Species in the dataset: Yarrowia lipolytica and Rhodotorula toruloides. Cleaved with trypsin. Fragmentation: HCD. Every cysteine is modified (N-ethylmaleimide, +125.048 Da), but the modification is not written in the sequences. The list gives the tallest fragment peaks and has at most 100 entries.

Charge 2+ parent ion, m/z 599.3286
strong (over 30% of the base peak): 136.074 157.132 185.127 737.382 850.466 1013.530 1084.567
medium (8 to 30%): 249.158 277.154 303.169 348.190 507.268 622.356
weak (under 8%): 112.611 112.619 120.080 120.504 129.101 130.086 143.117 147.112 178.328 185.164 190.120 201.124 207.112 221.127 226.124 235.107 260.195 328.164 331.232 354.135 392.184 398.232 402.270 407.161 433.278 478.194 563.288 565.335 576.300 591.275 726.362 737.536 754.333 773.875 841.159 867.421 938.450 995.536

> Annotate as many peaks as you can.
m/z 129.101: y1-H2O
m/z 130.086: y1-NH3
m/z 136.074: imm(Y)
m/z 147.112: y1
m/z 157.132: a2
m/z 185.127: b2
m/z 207.112: int(AY-CO)
m/z 235.107: int(AY)
m/z 249.158: int(YL-CO)
m/z 260.195: y2
m/z 277.154: int(YL)
m/z 303.169: y6-NH3 2+
m/z 331.232: y3
m/z 348.190: b3
m/z 402.270: y4
m/z 507.268: y9 2+
m/z 565.335: y5
m/z 576.300: b5
m/z 622.356: y6
m/z 737.382: y7
m/z 850.466: y8
m/z 867.421: b8
m/z 938.450: b9
m/z 1013.530: y9
m/z 1084.567: y10

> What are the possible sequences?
{"IAYLDGYAALK": "near certain, 99%"}

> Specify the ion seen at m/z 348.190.
At m/z 348.190 the ion is b3, which denotes the first 3 residues (IAY), charge 1+.

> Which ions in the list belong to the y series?
y1, y2, y3, y4, y5, y6, y7, y8, y9 and y10.

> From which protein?
RHTO0S08e02872g1_1 (RHTO0S_08e02872g, A0A061B196, Rhodotorula toruloides), residues 1218 to 1228; the same sequence is also encoded elsewhere (other genes: 2).

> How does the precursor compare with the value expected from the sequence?
Referenced to the computed m/z of 599.3293, the error is -1.2 ppm.